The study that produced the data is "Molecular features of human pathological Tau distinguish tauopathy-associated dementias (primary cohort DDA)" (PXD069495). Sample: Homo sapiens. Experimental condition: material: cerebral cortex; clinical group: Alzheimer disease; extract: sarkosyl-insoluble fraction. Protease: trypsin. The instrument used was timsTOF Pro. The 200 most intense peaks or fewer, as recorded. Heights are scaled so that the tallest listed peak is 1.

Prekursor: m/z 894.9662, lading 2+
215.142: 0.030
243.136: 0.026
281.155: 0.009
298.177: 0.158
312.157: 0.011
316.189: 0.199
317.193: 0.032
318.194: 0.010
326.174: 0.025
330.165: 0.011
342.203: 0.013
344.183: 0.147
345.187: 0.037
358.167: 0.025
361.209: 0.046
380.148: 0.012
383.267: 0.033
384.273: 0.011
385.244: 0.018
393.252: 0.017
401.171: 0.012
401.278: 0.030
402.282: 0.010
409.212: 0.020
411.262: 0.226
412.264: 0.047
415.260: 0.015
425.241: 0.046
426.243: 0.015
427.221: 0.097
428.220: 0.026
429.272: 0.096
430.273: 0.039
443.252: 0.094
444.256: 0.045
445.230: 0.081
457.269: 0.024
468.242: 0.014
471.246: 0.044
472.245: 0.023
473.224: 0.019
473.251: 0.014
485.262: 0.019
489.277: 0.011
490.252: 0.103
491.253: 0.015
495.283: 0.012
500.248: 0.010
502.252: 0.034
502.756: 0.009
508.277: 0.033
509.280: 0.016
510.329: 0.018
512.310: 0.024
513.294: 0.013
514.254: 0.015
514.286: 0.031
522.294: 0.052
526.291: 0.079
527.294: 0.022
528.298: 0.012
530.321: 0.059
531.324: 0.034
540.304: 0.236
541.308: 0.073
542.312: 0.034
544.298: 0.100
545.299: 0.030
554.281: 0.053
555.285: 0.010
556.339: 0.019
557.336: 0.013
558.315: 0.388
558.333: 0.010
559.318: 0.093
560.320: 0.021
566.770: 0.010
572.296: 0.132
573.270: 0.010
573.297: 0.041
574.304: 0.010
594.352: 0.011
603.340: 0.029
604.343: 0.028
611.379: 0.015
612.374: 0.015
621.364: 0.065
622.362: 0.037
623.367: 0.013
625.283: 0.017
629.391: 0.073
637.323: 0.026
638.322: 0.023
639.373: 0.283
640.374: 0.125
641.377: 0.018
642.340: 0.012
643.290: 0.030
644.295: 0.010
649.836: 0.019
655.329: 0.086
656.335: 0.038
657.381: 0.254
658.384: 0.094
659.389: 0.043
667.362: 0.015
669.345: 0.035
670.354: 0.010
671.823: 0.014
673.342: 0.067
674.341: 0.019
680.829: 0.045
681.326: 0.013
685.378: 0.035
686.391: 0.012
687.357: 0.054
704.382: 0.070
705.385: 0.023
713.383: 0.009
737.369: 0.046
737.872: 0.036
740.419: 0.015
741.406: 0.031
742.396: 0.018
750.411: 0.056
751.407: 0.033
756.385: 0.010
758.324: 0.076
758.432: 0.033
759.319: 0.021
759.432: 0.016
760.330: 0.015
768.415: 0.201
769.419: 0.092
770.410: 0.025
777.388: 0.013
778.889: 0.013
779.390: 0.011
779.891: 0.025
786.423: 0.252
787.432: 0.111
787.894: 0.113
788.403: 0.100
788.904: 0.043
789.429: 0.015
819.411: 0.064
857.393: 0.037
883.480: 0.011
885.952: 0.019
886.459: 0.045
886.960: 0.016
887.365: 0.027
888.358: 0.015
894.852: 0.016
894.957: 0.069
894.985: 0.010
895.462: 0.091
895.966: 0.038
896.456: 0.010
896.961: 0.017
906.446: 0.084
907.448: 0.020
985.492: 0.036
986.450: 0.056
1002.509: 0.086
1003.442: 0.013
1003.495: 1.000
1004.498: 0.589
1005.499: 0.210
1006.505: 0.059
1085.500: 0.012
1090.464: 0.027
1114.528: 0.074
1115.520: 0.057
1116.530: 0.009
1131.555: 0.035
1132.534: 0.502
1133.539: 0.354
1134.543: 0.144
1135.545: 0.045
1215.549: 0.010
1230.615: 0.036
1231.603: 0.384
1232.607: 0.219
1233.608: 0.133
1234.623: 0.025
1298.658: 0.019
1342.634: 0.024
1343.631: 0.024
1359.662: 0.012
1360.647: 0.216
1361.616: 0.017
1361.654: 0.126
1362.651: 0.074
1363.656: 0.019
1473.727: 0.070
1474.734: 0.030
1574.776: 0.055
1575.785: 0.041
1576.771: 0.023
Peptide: TITLEVEPSDTIEN[Deamidated]VK 70%
Explained peaks: b2 (215.142), LE internal (243.136), b3-H2O (298.177), DTI-H2O internal (312.157), b3 (316.189), b3 M+1 (317.193), b3 M+2 (318.194), VEP internal (326.174), DTI internal (330.165), LEV internal (342.203), y3-NH3 (344.183), y3-NH3 M+1 (345.187), y3 (361.209), a4 (401.278), a4 M+1 (402.282), b4-H2O (411.262), b4-H2O M+1 (412.264), b4 (429.272), b4 M+1 (430.273), TLEV internal (443.252), TLEV internal M+1 (444.256), ITLE internal (457.269), LEVE internal (471.246), LEVE internal M+1 (472.245), y4-NH3 (473.224), LEVE internal M+2 (473.251), y4 (490.252), y4 M+1 (491.253), y9++ (502.252), y9++ M+1 (502.756), PSDTI internal (514.254), a5 (530.321), a5 M+1 (531.324), b5-H2O (540.304), b5-H2O M+1 (541.308), b5-H2O M+2 (542.312), b5 (558.315), b5 M+1 (559.318), b5 M+2 (560.320), y10++ (566.770), y5 (603.340), a6 (629.391), b6-H2O (639.373), b6-H2O M+1 (640.374), b6-H2O M+2 (641.377), PSDTIE internal (643.290), PSDTIE internal M+1 (644.295), b6 (657.381), b6 M+1 (658.384), b6 M+2 (659.389), y12-H2O++ (671.823), y12++ (680.829), y12++ M+1 (681.326), y6-NH3 (687.357), y6 (704.382), y6 M+1 (705.385), y13++ (737.369), y13++ M+1 (737.872), a7 (758.432), a7 M+1 (759.432), b7-H2O (768.415), b7-H2O M+1 (769.419), y14-H2O++ (778.889), y14-H2O++ M+1 (779.390), b7 (786.423), b7 M+1 (787.432), y14++ (787.894), y14++ M+1 (788.403), y14++ M+2 (788.904), y7 (819.411), b8 (883.480), precursor-H2O++ (885.952), precursor-NH3++ (886.459), precursor-NH3++ M+1 (886.960), precursor++ (894.957), precursor++ M+1 (895.462), precursor++ M+2 (895.966), y8 (906.446), y8 M+1 (907.448), y9-H2O (985.492), y9 (1003.495), y9 M+1 (1004.498), y9 M+2 (1005.499), y9 M+3 (1006.505), y10-H2O (1114.528), y10 (1132.534), y10 M+1 (1133.539), y10 M+2 (1134.543), y10 M+3 (1135.545), y11 (1231.603), y11 M+1 (1232.607), y11 M+2 (1233.608), y12-H2O (1342.634), y12-NH3 (1343.631), y12 (1360.647), y12 M+1 (1361.654), y12 M+2 (1362.651), y12 M+3 (1363.656), y13 (1473.727), y13 M+1 (1474.734), y14 (1574.776), y14 M+1 (1575.785)